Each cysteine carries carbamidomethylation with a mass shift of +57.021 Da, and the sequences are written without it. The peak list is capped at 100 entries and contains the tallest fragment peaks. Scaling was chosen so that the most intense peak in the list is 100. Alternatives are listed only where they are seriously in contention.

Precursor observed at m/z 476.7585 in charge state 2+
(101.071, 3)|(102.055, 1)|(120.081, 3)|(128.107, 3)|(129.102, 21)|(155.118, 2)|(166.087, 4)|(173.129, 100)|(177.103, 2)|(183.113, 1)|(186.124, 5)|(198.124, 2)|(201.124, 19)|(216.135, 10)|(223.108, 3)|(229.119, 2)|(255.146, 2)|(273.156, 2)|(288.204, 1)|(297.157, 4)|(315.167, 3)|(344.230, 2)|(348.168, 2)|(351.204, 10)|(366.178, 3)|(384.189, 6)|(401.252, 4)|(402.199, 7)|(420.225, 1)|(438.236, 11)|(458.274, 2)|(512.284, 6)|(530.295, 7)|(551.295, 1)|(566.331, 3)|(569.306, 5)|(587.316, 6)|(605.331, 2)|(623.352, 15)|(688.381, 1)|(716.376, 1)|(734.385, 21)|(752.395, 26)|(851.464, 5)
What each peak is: 166.087 (y1 +F); 223.108 (y2 +G); 351.204 (y3 +K); 438.236 (y4 +S); 566.331 (y5 +K); 623.352 (y6 +G); 752.395 (y7 +E); 851.464 (y8 +V); 201.124 (b2 +TV); 420.225 (y4-H2O); 734.385 (y7-H2O); 183.113 (b2-H2O); 173.129 (a2); 186.124 (internal GK); 198.124 (internal KS-H2O); 216.135 (internal KS); 229.119 (internal VE); 255.146 (internal GKS-H2O); 273.156 (internal GKS); 297.157 (internal EGK-H2O); 315.167 (internal EGK); 344.230 (internal KSK); 401.252 (internal GKSK); 402.199 (internal EGKS); 102.055 (imm. E); 120.081 (imm. F)
Best hit: TVEGKSKGF [0.99]
Mods: none
Share of listed intensity explained: 78%
Bonds covered: 8 of 8
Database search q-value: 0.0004
Neutral mass: 951.502 Da
Specificity: one end was not made by the enzyme
Order not fixed by the main ion series: none

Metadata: Sample organism: Caenorhabditis elegans. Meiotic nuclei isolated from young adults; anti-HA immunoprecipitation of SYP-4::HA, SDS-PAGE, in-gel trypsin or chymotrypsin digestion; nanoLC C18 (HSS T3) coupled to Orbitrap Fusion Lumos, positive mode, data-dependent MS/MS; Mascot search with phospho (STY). Sample details: strain: syp-4::ha(ie29); gfp::cosa-1(meIs8); genotype: HA-tagged SYP-4, GFP-tagged COSA-1; material: meiotic nuclei from germline; time: young adult (48 hours after L1); medium: peptone-enriched nematode growth medium with E. coli OP50; treatment: bait: anti-HA antibody (SYP-4::HA); extract: anti-HA immunoprecipitation, in-gel digestion. The proteins underwent chymotrypsin digestion.